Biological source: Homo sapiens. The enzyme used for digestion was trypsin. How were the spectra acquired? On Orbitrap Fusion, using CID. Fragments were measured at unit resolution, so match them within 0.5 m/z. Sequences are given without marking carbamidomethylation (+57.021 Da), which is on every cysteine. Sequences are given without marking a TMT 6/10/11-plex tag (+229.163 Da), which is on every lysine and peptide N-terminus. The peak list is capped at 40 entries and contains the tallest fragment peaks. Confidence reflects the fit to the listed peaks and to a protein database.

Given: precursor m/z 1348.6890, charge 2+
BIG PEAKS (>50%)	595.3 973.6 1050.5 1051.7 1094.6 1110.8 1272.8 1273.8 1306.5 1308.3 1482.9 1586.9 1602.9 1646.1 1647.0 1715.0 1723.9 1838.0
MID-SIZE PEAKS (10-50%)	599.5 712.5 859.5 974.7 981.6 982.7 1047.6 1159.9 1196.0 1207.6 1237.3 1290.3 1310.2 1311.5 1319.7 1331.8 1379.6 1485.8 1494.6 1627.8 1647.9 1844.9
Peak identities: y4 (595.3) | y7 (981.6) | y8 (1094.6) | y9 (1207.6) | y11 (1485.8) | y12 (1586.9) | y13 (1723.9) | y14 (1838.0) | b3 (599.5) | b4 (712.5) | b5 (859.5) | b6 (973.6) | b7 (1110.8) | b11 (1602.9) | b13 (1844.9) | b6 iso1 (974.7)
Best match: LQQLFNHTMFILEQEEYQR, 99%
Molecular formula: C119[13C]4H187N30[15N]O35S; Calculated monoisotopic mass: 2695.3631 Da; Share of listed intensity explained: 40%; Bond coverage: 11 of 18; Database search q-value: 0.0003; Measured neutral mass: 2695.363 Da